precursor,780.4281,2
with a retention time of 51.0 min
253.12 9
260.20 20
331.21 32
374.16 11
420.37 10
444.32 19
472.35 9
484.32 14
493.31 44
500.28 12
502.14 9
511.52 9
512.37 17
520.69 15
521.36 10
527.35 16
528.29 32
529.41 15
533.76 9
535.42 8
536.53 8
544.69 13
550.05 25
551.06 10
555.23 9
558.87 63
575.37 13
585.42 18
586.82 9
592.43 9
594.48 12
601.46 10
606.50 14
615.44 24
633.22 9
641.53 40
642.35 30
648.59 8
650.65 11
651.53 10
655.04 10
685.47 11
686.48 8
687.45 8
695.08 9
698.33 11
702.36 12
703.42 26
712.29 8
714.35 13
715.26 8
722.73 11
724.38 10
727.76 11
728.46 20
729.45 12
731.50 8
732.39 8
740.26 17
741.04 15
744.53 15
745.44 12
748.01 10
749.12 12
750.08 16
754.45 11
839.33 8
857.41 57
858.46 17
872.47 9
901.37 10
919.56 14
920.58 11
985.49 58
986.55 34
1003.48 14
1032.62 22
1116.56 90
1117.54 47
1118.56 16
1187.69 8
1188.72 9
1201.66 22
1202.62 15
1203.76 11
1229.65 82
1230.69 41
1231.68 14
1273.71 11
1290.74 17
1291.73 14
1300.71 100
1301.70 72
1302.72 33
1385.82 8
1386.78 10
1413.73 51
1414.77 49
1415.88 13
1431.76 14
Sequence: LREELSEQMLALK
Certainty: 99%
Modifications: none
Error: +1.8 ppm
Share of listed intensity explained: 55%
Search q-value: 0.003
Neutral mass: 1558.842 Da
Stretches of unproven order: L1-R2
Ions assigned:
m/z 1300.71: b11
m/z 1116.56: b9
m/z 1229.65: b10
m/z 1301.70: b11 13C
m/z 558.87: b9++
m/z 985.49: b8
m/z 857.41: b7
m/z 1413.73: b12
m/z 1414.77: b12 13C
m/z 1117.54: b9 13C
m/z 493.31: b8++
m/z 1230.69: b10 13C
m/z 641.53: b5
m/z 986.55: b8 13C
m/z 331.21: y3
m/z 528.29: b4
m/z 703.42: y6
m/z 1032.62: y9
m/z 260.20: y2
m/z 728.46: b6
m/z 444.32: y4
m/z 858.46: b7 13C
m/z 1290.74: y11
m/z 919.56: y8
m/z 1291.73: y11 13C
m/z 575.37: y5
m/z 500.28: a4
m/z 253.12: b2-NH3

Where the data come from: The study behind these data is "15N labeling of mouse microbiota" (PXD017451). Sample details: organism: Mus musculus gut microbiota; material: stool; treatment: 15N-labelled diet; mixture: labelled sample plus unlabelled day 0 reference. The digest was prepared with trypsin. Spectra were acquired by CID fragmentation; the instrument was LTQ Orbitrap Elite. MS2 resolution: low (0.5 m/z tolerance).